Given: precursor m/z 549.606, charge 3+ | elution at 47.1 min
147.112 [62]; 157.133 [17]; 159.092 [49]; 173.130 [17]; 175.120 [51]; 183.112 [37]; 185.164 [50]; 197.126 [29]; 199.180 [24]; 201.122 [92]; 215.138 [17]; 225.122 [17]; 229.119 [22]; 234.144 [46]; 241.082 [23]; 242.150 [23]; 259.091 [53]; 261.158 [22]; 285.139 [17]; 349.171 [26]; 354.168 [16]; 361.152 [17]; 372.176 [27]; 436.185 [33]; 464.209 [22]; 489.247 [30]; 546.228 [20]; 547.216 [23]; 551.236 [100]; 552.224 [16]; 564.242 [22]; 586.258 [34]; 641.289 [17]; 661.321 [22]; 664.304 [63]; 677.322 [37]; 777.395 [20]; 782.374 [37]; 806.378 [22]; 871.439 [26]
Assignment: EVEELLQEIQC[Carbamidomethyl]EK [very strong]
Modifications: carbamidomethylation on C11
Molecular formula: C69H115N17O27S
Monoisotopic mass: 1645.7869 Da
Matched intensity: 29%
Backbone bonds with an ion: 6 of 12
Protein match: Outer dense fiber protein 2 (ODF2, Q5BJF6)
Protein positions: 317-329
Precursor neutral mass: 1645.796 Da
Labelled peaks:
y1 147.112
y3 436.185
y4 564.242
y5 677.322
y6 806.378
b2 229.119
y4-H2O 546.228
y4-NH3 547.216
a2 201.122
EEL-H2O internal 354.168
EEL internal 372.176

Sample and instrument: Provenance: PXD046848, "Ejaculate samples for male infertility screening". The analysed material came from Homo sapiens. Sample conditions: material: spermatozoa; clinical group: healthy normozoospermic fertile. Proteins were cut into peptides with trypsin. The experiment used Q Exactive HF as its mass spectrometer.